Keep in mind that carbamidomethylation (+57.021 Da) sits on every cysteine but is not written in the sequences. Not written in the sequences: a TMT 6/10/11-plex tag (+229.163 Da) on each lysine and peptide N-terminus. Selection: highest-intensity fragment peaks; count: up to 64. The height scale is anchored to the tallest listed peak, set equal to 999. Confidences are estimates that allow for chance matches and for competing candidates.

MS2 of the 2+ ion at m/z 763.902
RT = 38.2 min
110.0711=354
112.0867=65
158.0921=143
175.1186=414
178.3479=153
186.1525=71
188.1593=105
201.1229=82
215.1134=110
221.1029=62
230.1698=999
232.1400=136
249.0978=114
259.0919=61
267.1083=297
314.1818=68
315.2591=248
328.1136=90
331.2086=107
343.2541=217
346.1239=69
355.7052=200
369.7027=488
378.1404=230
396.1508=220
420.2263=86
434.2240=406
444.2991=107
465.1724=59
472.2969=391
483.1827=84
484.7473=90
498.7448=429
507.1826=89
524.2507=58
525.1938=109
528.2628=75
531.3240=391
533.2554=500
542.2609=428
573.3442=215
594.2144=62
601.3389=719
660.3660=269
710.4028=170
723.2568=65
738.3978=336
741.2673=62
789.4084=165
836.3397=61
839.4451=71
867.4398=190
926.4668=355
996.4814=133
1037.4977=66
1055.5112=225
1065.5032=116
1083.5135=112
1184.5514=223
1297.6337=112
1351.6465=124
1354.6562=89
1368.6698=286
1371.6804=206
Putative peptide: LEEHEESLVGR (prob. 0.99)
Formula: C62[13C]4H108N17[15N]O23
Monoisotopic mass: 1525.7939 Da
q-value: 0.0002
Protein: Golgin subfamily B member 1 (GOLGB1, Q14789)
Position in protein: 261-271
Protein's organism: Homo sapiens
Fragment assignments: 230.1698 is cleaved tag; 601.3389 is b3; 533.2554 is b7-H2O++; 498.7448 is b6++; 542.2609 is b7++; 175.1186 is y1; 434.2240 is b5++; 472.2969 is b2; 531.3240 is y5; 926.4668 is y8; 110.0711 is immonium H; 738.3978 is b4; 267.1083 is int. EH; 660.3660 is y6; 315.2591 is a1; 378.1404 is int. EEH-H2O; 1055.5112 is y9; 1184.5514 is y10; 396.1508 is int. EEH; 343.2541 is b1; 573.3442 is a3; 867.4398 is b5; 710.4028 is a4; 789.4084 is y7; 158.0921 is y1-NH3; 232.1400 is y2; 996.4814 is b6; 1065.5032 is b7-H2O; 249.0978 is int. EH-H2O; 1083.5135 is b7; 215.1134 is y2-NH3; 525.1938 is int. EEHE; 331.2086 is y3; 328.1136 is int. EES-H2O; 483.1827 is int. HEES; 201.1229 is int. SL; 528.2628 is y9++; 839.4451 is a5; 346.1239 is int. EES; 314.1818 is y3-NH3; 1037.4977 is y9-H2O; 112.0867 is immonium R-NH3; 259.0919 is int. EE

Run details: Species in the dataset: Homo sapiens and Mus musculus. The protein sample was treated with trypsin for digestion. The mass spectrometer used was LTQ Orbitrap, with HCD as the fragmentation method.